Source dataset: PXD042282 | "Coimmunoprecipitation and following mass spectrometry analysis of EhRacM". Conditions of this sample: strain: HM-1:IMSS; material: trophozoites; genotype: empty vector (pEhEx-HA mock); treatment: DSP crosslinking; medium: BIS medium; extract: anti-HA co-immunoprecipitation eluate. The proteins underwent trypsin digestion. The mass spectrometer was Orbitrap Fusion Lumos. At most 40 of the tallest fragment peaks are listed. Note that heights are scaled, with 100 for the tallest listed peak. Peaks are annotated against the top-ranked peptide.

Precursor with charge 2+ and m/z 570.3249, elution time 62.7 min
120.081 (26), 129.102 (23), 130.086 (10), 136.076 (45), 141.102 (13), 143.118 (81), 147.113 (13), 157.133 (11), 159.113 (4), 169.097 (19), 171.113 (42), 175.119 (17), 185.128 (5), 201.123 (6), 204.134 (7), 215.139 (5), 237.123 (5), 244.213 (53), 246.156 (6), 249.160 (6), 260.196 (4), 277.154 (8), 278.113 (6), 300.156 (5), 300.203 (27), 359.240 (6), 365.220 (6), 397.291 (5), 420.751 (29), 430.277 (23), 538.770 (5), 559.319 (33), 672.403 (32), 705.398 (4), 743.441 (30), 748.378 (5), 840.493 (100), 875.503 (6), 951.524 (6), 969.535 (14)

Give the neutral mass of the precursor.
1138.635 Da = 2 × (m/z − 1.00728).

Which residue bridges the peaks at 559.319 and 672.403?
Peak-to-peak difference 113.084; matches leucine or isoleucine (L/I), residue mass 113.084.

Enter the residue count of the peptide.
Residue count: 11.

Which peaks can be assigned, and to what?
141.10: internal PA-CO
143.12: a(2)
157.13: internal AL-CO
169.10: internal PA
171.11: b(2)
175.12: y(1)
185.13: internal AL
246.16: y(2)
300.16: b(3)
359.24: y(3)
420.75: y(8)(2+)
430.28: y(4)
559.32: y(5)
672.40: y(6)
743.44: y(7)
840.49: y(8)
951.52: y(9)-H2O
969.54: y(9)

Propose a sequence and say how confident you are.
GIEPALEAIAR
ID confidence: very high, 99%

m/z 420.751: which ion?
For m/z 420.751, the assignment is y(8)(2+): the last 8 residues (PALEAIAR), charge 2+.

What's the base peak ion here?
The peak at m/z 840.493 is assigned to y(8), which represents the last 8 residues (PALEAIAR), charge 1+.

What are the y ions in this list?
y1, y2, y3, y4, y5, y6, y7, y8 and y9.

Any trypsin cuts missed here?
No missed cleavages.